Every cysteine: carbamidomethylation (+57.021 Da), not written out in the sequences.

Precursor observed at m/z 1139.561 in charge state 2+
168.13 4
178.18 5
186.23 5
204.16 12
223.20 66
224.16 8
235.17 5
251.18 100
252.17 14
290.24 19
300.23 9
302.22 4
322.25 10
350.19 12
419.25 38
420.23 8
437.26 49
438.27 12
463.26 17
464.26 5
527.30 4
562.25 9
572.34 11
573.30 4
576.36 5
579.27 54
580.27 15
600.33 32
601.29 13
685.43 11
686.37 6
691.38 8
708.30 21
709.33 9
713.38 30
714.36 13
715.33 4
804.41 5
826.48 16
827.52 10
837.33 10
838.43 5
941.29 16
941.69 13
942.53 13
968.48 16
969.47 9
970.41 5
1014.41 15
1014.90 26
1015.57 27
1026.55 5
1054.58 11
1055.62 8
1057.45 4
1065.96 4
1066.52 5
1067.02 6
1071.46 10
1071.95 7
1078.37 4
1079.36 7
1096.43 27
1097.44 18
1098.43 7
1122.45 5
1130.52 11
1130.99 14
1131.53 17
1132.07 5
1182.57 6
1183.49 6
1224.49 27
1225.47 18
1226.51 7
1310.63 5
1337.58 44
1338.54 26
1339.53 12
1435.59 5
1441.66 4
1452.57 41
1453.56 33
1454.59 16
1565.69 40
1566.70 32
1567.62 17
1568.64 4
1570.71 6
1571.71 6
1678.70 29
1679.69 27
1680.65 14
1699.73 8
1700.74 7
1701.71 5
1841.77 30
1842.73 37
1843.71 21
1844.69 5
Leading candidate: HLWYLLDLKQMEEPCRF
Estimated confidence: near certain
Modifications: only the fixed ones
Formula: C105H156N26O27S2
Calculated mass: 2277.1075 Da
Explained intensity: 73%
Bonds covered: 14 of 16
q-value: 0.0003
Stretches of unproven order: P14-C15, R16-F17
Matched peaks: 223.20 is a2 | 251.18 is b2 | 322.25 is y2 | 419.25 is b3-H2O | 420.23 is b3-H2O M+1 | 437.26 is b3 | 438.27 is b3 M+1 | 562.25 is y4-NH3 | 572.34 is a4 | 579.27 is y4 | 580.27 is y4 M+1 | 600.33 is b4 | 601.29 is b4 M+1 | 685.43 is a5 | 708.30 is y5 | 709.33 is y5 M+1 | 713.38 is b5 | 714.36 is b5 M+1 | 826.48 is b6 | 827.52 is b6 M+1 | 837.33 is y6 | 838.43 is y6 M+1 | 968.48 is y7 | 969.47 is y7 M+1 | 1014.41 is y15^2 | 1026.55 is a8 | 1054.58 is b8 | 1055.62 is b8 M+1 | 1071.46 is y16^2 | 1078.37 is y8-H2O | 1079.36 is y8-NH3 | 1096.43 is y8 | 1097.44 is y8 M+1 | 1130.52 is parent-H2O^2 | 1131.53 is parent-NH3^2 | 1182.57 is b9 | 1224.49 is y9 | 1225.47 is y9 M+1 | 1310.63 is b10 | 1337.58 is y10 | 1338.54 is y10 M+1 | 1435.59 is y11-NH3 | 1441.66 is b11 | 1452.57 is y11 | 1453.56 is y11 M+1 | 1565.69 is y12 | 1566.70 is y12 M+1 | 1570.71 is b12 | 1571.71 is b12 M+1 | 1678.70 is y13 | 1679.69 is y13 M+1 | 1699.73 is b13 | 1700.74 is b13 M+1 | 1841.77 is y14 | 1842.73 is y14 M+1

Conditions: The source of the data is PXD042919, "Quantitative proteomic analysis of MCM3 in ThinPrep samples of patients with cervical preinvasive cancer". organism=Homo sapiens. Sample details: material: cervical cytology cells (ThinPrep liquid-based sample); method: Orbitrap Fusion Lumos, DDA. Digestion protease: trypsin. Fragment m/z values are accurate only to about 0.5.